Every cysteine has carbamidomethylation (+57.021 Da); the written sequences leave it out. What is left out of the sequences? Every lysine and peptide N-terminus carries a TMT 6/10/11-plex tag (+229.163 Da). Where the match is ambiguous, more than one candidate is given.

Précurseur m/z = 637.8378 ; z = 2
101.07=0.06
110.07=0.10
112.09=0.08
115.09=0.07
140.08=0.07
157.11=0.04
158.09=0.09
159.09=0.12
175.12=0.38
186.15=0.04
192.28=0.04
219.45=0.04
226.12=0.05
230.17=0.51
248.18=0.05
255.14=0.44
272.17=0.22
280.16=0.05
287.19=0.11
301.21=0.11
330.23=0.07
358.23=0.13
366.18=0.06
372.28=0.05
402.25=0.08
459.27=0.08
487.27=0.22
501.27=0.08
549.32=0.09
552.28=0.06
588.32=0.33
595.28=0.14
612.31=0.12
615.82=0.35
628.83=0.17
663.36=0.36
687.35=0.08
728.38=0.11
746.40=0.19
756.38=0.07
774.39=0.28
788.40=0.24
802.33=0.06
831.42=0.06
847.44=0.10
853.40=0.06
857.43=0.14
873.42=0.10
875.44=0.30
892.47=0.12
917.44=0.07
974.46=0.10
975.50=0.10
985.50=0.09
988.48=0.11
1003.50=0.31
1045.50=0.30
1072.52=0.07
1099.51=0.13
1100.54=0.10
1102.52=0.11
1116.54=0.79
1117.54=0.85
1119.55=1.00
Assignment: GAETWTQPR (99%)
Mods: only the fixed ones
Molecular formula: C53[13C]4H88N15[15N]O17
Matched intensity: 48%
Backbone bonds with an ion: 8 of 8
Taxon: Felis catus
Observed mass: 1273.661 Da
Order not fixed by the main ion series: none
Assigned peaks:
| m/z | ion |
|---|---|
| 230.17 | tag ion |
| 255.14 | y2-NH3 |
| 175.12 | y1 |
| 588.32 | b4 |
| 1003.50 | b7 |
| 875.44 | b6 |
| 774.39 | b5 |
| 788.40 | y6 |
| 487.27 | b3 |
| 272.17 | y2 |
| 746.40 | a5 |
| 628.83 | p-H2O++ |
| 857.43 | b6-H2O |
| 358.23 | b2 |
| 159.09 | W immonium |
| 988.48 | y8 |
| 287.19 | b1 |
| 975.50 | a7 |
| 1100.54 | b8 |
| 847.44 | a6 |
| 158.09 | y1-NH3 |
| 985.50 | b7-H2O |
| 459.27 | a3 |
| 501.27 | y4 |
| 687.35 | y5 |
| 112.09 | R-NH3 immonium |
| 917.44 | y7 |
| 330.23 | a2 |
| 756.38 | b5-H2O |
| 101.07 | Q immonium |
| 157.11 | y1-H2O |

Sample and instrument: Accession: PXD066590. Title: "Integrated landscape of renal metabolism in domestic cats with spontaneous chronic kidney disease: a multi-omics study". Sample source (organism): Felis catus. Conditions of this sample: material: kidney cortex. Peptides were produced with trypsin as the protease. For these measurements the instrument was Orbitrap Fusion Lumos.